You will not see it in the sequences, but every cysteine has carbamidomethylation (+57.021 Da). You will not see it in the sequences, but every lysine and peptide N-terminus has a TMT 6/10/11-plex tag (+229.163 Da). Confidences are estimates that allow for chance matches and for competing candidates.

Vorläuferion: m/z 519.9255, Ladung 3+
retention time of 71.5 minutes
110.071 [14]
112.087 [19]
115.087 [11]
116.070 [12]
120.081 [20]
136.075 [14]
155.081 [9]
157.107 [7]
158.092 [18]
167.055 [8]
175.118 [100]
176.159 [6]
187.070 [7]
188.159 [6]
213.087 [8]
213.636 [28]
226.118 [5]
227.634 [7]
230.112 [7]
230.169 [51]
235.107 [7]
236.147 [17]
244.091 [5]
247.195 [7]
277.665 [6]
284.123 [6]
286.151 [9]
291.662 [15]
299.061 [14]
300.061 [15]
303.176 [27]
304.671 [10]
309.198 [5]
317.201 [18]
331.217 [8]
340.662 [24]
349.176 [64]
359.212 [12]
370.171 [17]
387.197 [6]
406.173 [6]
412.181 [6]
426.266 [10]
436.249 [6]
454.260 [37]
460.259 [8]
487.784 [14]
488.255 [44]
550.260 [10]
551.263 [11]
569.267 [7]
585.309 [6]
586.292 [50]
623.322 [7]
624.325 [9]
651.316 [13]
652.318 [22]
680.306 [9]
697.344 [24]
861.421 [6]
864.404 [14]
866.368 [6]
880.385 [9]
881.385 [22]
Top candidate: SHQDFQPGEQR
P(correct): 99%
Error: +0.8 ppm
Matched intensity: 57%
Protein: EFHB C-terminal EF-hand domain-containing protein (CHLRE_18g749947v5, A0A2K3CNK8)
Location: 169-179
Species: Chlamydomonas reinhardtii
Observed mass: 1556.755 Da
Stretches of unproven order: F5-Q6, P7-E9
What each peak is:
110.07	imm H
112.09	imm R-NH3
120.08	imm F
155.08	int(PG)
157.11	y1-H2O
158.09	y1-NH3
175.12	y1
187.07	int(GE)
226.12	int(QP)
227.63	b2²⁺
230.17	whole tag
244.09	int(QD)
284.12	int(PGE)
286.15	y2-NH3
291.66	b3²⁺
303.18	y2
317.20	b1
340.66	b4-NH3²⁺
349.18	b4²⁺
412.18	int(QPGE)
426.27	a2
436.25	b2-H2O
454.26	b2
569.27	y5-NH3
586.29	y5
697.34	b4
861.42	y7

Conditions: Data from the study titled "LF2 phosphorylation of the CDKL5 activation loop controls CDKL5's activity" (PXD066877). Sampled organism(s): Chlamydomonas reinhardtii. The study asks how the kinase CDKL5 (LF5) is activated by LF2 and how its loss changes cilia in Chlamydomonas. Purified flagella from wild type and lf5 mutant cells, along with CDKL5 mutant and rescued strains, were compared by TMT-labelled proteomics and phosphoproteomics. Each run holds a TMT mix of several strains. Experimental condition: method: TMT 6-plex, Q Exactive Plus. The digestion used trypsin. Fragmentation was done with HCD.